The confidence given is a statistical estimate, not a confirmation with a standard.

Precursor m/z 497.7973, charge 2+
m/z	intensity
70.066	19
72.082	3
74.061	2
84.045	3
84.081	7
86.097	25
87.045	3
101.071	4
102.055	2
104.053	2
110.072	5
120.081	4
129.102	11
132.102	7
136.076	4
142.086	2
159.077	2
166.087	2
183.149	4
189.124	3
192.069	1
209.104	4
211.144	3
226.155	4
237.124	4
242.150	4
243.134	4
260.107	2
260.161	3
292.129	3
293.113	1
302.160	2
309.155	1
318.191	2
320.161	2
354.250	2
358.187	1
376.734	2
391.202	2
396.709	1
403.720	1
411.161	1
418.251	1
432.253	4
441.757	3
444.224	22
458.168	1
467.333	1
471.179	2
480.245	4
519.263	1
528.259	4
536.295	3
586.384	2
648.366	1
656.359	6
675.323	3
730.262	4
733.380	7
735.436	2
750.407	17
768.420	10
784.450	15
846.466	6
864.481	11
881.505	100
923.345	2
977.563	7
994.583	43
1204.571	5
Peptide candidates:
- LPKKHMQL, 0.99
Formula: C45H79N13O10S | Monoisotopic mass: 993.5794 Da | Error: +0.7 ppm | Cleavages seen: 7 of 7 | Order not shown by the fragments: none
Explained peaks:
132.102,y1
260.161,y2
391.202,y3
528.259,y4
656.359,y5
784.450,y6
881.505,y7
211.144,b2
467.333,b4
735.436,b6
432.253,b7^2
242.150,y2-H2O
243.134,y2-NH3
864.481,y7-NH3
586.384,b5-H2O
846.466,b7-NH3
183.149,a2
994.583,p
226.155,internal PK
260.107,internal MQ
354.250,internal PKK
750.407,internal PKKHMQ
70.066,Imm-P
84.045,Imm-Q-NH3
84.081,Imm-K-NH3
86.097,Imm-L/I
101.071,Imm-Q
104.053,Imm-M
110.072,Imm-H

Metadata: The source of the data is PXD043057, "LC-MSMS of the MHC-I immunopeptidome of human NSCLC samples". The analysed material came from Homo sapiens. Sample conditions: material: lung tumor tissue; clinical group: non-small cell lung carcinoma; extract: MHC class I immunoprecipitation (W6/32), eluted peptides. Protease digestion: not performed. Recorded on orbitrap.